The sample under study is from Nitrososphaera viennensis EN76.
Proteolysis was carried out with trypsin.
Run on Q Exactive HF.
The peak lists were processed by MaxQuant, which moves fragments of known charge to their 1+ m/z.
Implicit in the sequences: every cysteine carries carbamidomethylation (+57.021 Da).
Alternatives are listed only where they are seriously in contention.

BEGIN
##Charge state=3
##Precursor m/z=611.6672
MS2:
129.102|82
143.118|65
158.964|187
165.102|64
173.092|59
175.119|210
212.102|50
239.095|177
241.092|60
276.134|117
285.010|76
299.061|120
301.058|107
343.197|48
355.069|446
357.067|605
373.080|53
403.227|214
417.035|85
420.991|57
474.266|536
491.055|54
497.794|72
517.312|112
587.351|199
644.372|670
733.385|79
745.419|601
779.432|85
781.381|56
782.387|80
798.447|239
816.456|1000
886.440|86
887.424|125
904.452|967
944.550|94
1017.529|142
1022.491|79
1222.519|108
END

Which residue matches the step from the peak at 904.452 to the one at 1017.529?
The match is leucine or isoleucine (L/I): gap 113.077, residue mass 113.084.

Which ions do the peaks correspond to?
175.119: y1 +R, 403.227: y3 +ID, 474.266: y4 +A, 587.351: y5 +L, 644.372: y6 +G, 745.419: y7 +T, 816.456: y8 +A, 517.312: b4, 733.385: b6 +SE, 904.452: b8 +NG, 1017.529: b9 +I, 798.447: y8-H2O, 886.440: b8-H2O, 887.424: b8-NH3, 173.092: internal-AT, 276.134: internal-FQ, 343.197: internal-GIAT

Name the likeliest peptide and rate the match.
{"KFQLSENGIATGLAIDR": "high, 99%"}

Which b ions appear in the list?
b4, b6, b8 and b9.

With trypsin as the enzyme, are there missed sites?
The missed-cleavage count is 1, with no cut after K1.